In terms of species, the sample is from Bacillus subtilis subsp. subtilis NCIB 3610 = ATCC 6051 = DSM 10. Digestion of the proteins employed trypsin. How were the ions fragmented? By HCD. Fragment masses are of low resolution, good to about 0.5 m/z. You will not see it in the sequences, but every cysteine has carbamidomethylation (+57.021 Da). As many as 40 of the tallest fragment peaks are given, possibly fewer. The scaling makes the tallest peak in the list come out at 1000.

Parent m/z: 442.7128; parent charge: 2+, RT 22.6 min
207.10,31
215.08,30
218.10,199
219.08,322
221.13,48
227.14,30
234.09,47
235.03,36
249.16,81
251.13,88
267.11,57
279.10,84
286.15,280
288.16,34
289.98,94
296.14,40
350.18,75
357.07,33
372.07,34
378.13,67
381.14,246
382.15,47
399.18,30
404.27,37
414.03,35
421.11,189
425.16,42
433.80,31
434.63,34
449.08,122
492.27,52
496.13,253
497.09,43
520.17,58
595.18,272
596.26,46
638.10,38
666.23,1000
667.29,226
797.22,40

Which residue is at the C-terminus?
K = lysine.

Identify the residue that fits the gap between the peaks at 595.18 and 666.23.
The separation is 71.05, consistent with alanine (A) at residue mass 71.04.

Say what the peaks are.
y2: 218.10
y3: 381.14
y4: 496.13
y5: 595.18
y6: 666.23
y7: 797.22
y7²⁺: 399.18
b2: 219.08
b3: 289.98
prec-H2O²⁺: 433.80
y3 iso1: 382.15
y4 iso1: 497.09
y5 iso1: 596.26

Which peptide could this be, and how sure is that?
1) SMAVDYAK [very strong]

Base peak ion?
m/z 666.23: y6, the last 6 residues (AVDYAK), charge 1+.

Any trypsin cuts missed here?
No.